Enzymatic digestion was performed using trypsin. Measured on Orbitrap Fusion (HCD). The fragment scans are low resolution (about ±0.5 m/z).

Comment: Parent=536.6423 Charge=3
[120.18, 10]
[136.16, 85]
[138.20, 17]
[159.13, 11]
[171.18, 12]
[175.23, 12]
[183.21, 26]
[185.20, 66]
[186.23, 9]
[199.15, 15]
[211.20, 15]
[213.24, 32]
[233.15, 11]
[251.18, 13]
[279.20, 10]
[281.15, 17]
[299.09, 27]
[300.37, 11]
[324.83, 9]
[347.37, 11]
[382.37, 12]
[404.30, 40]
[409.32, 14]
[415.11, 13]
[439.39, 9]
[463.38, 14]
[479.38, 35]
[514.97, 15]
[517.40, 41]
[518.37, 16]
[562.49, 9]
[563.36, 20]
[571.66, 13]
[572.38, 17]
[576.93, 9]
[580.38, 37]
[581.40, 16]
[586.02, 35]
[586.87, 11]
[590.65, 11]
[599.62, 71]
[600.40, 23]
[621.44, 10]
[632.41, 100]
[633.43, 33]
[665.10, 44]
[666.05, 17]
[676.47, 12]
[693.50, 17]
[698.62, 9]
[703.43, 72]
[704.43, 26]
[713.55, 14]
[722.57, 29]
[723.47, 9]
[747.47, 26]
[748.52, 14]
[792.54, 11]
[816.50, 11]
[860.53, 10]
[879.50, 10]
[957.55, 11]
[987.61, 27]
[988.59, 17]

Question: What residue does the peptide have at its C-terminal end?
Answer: R, that is, arginine.

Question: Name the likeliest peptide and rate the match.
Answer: IVPTPIGNLADITQR (99%)

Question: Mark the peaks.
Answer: 175.23: y1+; 185.20: a2+; 213.24: b2+; 404.30: y3+; 517.40: y4+; 518.37: y4+ M+1; 599.62: y11++; 621.44: b6+; 632.41: y5+; 633.43: y5+ M+1; 698.62: y13++; 703.43: y6+; 704.43: y6+ M+1; 792.54: b8+; 816.50: y7+; 987.61: y9+; 988.59: y9+ M+1